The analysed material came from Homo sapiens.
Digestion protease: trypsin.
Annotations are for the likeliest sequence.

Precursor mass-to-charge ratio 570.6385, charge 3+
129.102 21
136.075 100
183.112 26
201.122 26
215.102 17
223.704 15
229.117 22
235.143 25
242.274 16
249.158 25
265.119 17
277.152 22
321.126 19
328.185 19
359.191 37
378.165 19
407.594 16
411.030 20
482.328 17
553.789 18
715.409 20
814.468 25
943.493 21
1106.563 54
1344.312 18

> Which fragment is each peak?
y3 +PDK = 359.191, y6 +DIK = 715.409, y7 +V = 814.468, y8 +E = 943.493, y9 +Y = 1106.563, y9++ = 553.789, b2 +ID = 229.117, b3 +V = 328.185, y1-H2O = 129.102, y4-H2O++ = 235.143, a2 = 201.122, int(DV) = 215.102, int(YL-CO) = 249.158, int(YL) = 277.152, int(DVY) = 378.165, immonium Y = 136.075

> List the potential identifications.
#1 IDVYLYEVDIKPDK | very high, 99%

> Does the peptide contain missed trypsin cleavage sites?
Count: 0.

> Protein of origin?
Protein argonaute-3 (AGO3, Q9H9G7), residues 44 to 57.